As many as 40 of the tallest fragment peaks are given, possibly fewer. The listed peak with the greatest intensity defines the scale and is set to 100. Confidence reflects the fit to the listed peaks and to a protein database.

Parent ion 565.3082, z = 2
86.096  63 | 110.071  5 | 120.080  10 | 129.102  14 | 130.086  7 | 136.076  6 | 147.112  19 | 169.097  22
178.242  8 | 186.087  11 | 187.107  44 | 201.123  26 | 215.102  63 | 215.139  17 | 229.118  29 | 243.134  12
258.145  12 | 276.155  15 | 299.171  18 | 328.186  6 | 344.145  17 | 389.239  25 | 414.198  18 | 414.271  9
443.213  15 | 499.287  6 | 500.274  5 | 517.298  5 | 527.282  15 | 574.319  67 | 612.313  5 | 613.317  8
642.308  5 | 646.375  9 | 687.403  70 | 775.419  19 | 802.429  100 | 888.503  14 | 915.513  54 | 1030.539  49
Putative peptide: VDIDLGQIEK
Reliability: 0.99
Mods: none | Molecular formula: C49H84N12O18 | Precursor mass error: -0.7 ppm | Share of listed intensity explained: 86% | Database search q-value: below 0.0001 | Protein match: Glutamine--fructose-6-phosphate aminotransferase [isomerizing] (glmS, A0A1P8JKJ2) | Position in protein: 242-251 | Neutral mass: 1128.602 Da | Stretches of unproven order: none
Assigned peaks: 86.096 Imm-L/I, 129.102 y1-H2O, 130.086 y1-NH3, 147.112 y1, 186.087 GQ internal, 187.107 a2, 201.123 DI-CO internal, 215.102 b2, 215.139 IE-CO internal, 229.118 DI internal, 243.134 IE internal, 258.145 y2-H2O, 276.155 y2, 299.171 LGQ internal, 328.186 b3, 344.145 DID internal, 389.239 y3, 414.198 DLGQ internal, 443.213 b4, 499.287 y4-H2O, 500.274 y4-NH3, 517.298 y4, 574.319 y5, 613.317 b6, 687.403 y6, 802.429 y7, 915.513 y8, 1030.539 y9

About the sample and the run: The material is from Prevotella intermedia ATCC 25611 = DSM 20706. Cleavage enzyme: trypsin. MS used: Orbitrap Fusion Lumos.